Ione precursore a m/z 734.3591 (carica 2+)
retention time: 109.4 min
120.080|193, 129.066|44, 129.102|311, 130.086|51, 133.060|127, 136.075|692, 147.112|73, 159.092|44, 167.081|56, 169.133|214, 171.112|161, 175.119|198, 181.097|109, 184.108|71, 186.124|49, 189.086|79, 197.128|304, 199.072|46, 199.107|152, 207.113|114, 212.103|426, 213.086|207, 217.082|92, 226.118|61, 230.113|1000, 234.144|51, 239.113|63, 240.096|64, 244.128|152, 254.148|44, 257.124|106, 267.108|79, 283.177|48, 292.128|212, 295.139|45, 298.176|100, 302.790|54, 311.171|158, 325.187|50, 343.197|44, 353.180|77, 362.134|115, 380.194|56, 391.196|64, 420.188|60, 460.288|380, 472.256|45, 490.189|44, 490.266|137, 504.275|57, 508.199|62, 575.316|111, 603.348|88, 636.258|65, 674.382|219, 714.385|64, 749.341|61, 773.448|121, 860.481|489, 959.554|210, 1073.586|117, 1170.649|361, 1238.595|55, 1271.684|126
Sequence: DTYQQLFDKVPN
Reliability: high
Alternatives: none
Modifications: none | Molecular formula: C66H98N16O22 | Theoretical neutral mass: 1466.7042 Da | Matched intensity: 40% | From protein: Cytosol non-specific dipeptidase (pepD, B4EUU6) | Precursor neutral mass: 1466.704 Da | Cleavage: one end was not made by the enzyme
Annotation: 120.080 -> imm F, 133.060 -> y1, 136.075 -> imm Y, 189.086 -> a2, 199.072 -> b2-H2O, 212.103 -> y2-H2O, 213.086 -> y2-NH3, 217.082 -> b2, 230.113 -> y2, 311.171 -> y3-H2O, 343.197 -> internal DKV, 362.134 -> b3-H2O, 391.196 -> internal FDK, 490.189 -> b4-H2O, 490.266 -> internal FDKV, 504.275 -> internal LFDK, 508.199 -> b4, 636.258 -> b5, 749.341 -> b6, 1238.595 -> b10

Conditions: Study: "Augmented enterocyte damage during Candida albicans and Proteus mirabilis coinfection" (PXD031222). The study's record names Candida albicans and Proteus mirabilis HI4320. Experimental condition: strain: HI4320; medium: KBM cell culture medium; treatment: none (unconditioned medium); time: 5 h. The enzyme used for digestion was trypsin. Which instrument? Q Exactive HF.